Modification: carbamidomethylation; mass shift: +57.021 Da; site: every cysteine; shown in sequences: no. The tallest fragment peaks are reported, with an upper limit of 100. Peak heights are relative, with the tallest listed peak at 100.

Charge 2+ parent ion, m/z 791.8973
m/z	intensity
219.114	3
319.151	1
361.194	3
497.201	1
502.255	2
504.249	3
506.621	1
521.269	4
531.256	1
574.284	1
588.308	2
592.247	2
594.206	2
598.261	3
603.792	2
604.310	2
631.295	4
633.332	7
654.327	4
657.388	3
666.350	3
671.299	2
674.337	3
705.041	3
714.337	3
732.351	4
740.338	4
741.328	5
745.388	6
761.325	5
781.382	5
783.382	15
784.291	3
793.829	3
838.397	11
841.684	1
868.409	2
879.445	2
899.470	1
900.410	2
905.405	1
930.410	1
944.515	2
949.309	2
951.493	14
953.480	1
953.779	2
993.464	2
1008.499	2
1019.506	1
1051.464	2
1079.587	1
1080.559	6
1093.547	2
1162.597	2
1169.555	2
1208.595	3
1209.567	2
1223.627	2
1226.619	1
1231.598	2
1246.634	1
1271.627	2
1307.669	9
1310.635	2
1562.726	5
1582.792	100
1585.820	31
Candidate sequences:
  FQVEQIGDNK[hydroxyisobutyryl]YR 0.85
  something else 0.15
Modifications: hydroxyisobutyrylation on K10 | Formula: C70H107N19O23 | Monoisotopic mass: 1581.7787 Da | Matched intensity: 51% | Bonds covered: 7 of 11 | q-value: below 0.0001 | Organism: Mus musculus | Neutral mass: 1581.780 Da | Order not shown by the fragments: F1-Q2, N9-R12
Peak assignments: y4 666.350, y5 +D 781.382, y6 +G 838.397, y7 +I 951.493, y9 +EQ 1208.595, y10 +V 1307.669, y10^2+ 654.327, b4 504.249, b6 +QI 745.388, b8-17 900.410, precursor-17^2+ 783.382, precursor 1582.792

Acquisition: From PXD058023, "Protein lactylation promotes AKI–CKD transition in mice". The biological material was derived from Mus musculus. Sample conditions: material: kidney. The protein sample was treated with trypsin for digestion. Acquisition instrument: timsTOF Pro. Processing: isotope clusters collapsed and converted to charge 1; other peaks left as measured.